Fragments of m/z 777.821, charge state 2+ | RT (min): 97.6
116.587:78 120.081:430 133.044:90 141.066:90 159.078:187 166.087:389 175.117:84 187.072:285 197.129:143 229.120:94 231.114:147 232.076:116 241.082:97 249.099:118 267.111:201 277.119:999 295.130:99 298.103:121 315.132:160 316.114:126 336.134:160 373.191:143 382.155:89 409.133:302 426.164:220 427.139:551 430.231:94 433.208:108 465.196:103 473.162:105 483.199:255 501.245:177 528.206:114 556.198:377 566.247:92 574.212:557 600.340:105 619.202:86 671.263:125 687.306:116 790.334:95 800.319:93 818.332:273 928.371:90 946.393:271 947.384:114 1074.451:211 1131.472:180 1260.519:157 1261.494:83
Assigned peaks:
mz,ion
166.087,y1
295.130,y2
267.111,b2
427.139,b3
574.212,b4
671.263,b5
818.332,b6
946.393,b7
1074.451,b8
1131.472,b9
1260.519,b10
277.119,y2-H2O
249.099,b2-H2O
409.133,b3-H2O
556.198,b4-H2O
800.319,b6-H2O
790.334,a6
159.078,int. GE-CO
187.072,int. GE
298.103,int. GEE-H2O
315.132,int. QGE
316.114,int. GEE
373.191,int. PFQ
501.245,int. PFQQ
120.081,immonium F
133.044,immonium C(cam)
Match: EHC(cam)FPFQQGEEF (prob. 0.99)
Modified residues: carbamidomethylation on C3; Formula: C70H91N17O22S; Calculated mass: 1553.6245 Da; Intensity explained: 71%; Protein: Galectin (lgals2b, A0AB32TSX7); Position in protein: 76-87; Protein's organism: Danio rerio; Cleavage: one end was not made by the enzyme; Order not shown by the fragments: E1-H2

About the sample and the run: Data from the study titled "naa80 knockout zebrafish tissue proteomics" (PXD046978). The sample originates from Danio rerio. Sample details: material: gut; genotype: wild type. Protease for the digest: trypsin. Run on Orbitrap Exploris 480, fragmented with HCD.